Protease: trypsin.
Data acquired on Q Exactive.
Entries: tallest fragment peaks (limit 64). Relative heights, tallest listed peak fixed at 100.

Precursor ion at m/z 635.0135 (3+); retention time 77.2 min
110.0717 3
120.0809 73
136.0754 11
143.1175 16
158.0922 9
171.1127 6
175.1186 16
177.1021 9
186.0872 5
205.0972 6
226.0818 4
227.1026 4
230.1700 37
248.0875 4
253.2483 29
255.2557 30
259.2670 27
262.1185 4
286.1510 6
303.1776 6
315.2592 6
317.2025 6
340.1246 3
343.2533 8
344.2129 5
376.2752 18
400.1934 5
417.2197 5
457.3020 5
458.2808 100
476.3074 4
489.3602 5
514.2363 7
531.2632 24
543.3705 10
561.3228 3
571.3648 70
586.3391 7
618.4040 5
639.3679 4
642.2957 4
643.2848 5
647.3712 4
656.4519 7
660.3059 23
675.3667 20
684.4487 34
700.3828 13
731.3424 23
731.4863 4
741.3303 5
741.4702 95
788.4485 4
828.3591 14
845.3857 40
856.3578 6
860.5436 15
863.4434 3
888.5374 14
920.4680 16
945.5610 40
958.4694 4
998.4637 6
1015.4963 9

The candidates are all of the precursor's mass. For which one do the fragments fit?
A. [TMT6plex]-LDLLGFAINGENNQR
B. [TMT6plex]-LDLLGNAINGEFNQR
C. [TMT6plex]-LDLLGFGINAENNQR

C fits best.

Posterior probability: 99%
Identified fragments: 120.0809 [imm. F] | 143.1175 [int LG-CO] | 158.0922 [y1-NH3] | 171.1127 [int LG] | 175.1186 [y1] | 177.1021 [int GF-CO] | 186.0872 [int NA] | 205.0972 [int GF] | 230.1700 [whole tag] | 262.1185 [int GFG] | 286.1510 [y2-NH3] | 303.1776 [y2] | 315.2592 [a1] | 343.2533 [b1] | 400.1934 [y3-NH3] | 417.2197 [y3] | 458.2808 [b2] | 514.2363 [y4-NH3] | 531.2632 [y4] | 543.3705 [a3] | 571.3648 [b3] | 642.2957 [y5-H2O] | 643.2848 [y5-NH3] | 656.4519 [a4] | 660.3059 [y5] | 684.4487 [b4] | 731.3424 [y6] | 741.4702 [b5] | 828.3591 [y7-NH3] | 845.3857 [y7] | 860.5436 [a6] | 888.5374 [b6] | 945.5610 [b7] | 958.4694 [y8] | 998.4637 [y9-NH3] | 1015.4963 [y9]